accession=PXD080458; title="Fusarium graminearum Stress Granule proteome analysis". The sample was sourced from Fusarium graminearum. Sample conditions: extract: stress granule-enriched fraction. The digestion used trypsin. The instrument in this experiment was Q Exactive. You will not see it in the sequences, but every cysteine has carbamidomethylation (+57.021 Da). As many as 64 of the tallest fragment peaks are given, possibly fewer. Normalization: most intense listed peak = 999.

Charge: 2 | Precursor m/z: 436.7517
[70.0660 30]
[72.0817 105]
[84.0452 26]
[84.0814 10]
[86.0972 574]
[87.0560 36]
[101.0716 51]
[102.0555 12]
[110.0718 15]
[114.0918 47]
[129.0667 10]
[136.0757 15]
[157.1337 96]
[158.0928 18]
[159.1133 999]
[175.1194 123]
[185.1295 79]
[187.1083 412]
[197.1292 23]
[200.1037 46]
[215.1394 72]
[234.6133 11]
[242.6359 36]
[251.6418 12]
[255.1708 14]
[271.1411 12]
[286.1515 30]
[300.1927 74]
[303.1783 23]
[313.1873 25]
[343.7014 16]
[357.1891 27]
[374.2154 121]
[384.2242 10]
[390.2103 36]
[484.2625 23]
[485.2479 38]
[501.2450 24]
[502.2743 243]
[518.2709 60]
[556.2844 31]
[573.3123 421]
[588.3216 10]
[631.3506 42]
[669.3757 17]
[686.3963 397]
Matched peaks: y1 +R (175.1194), y2 +Q (303.1783), y3 +A (374.2154), y4 +Q (502.2743), y4 2+ (251.6418), y5 +A (573.3123), y6 +L (686.3963), y6 2+ (343.7014), b2 +SV (187.1083), b3 +L (300.1927), y1-NH3 (158.0928), y2-NH3 (286.1515), y3-NH3 (357.1891), y4-H2O (484.2625), y4-NH3 (485.2479), y5-NH3 (556.2844), y6-NH3 (669.3757), a2 (159.1133), int LA-CO (157.1337), int LA (185.1295), int AQ (200.1037), int AQA (271.1411), int LAQ (313.1873), int LAQA (384.2242), Imm-V (72.0817), Imm-Q-NH3 (84.0452), Imm-L/I (86.0972), Imm-Q (101.0716)
Potential peptides:
1. SVLAQAQR (high, 99%)
Chemical formula: C36H65N13O12
Theoretical neutral mass: 871.4876 Da
Precursor mass error: +1.5 ppm
Bond coverage: 6 of 7
Organism: Gibberella zeae
Observed mass: 871.489 Da
Stretches of unproven order: S1-V2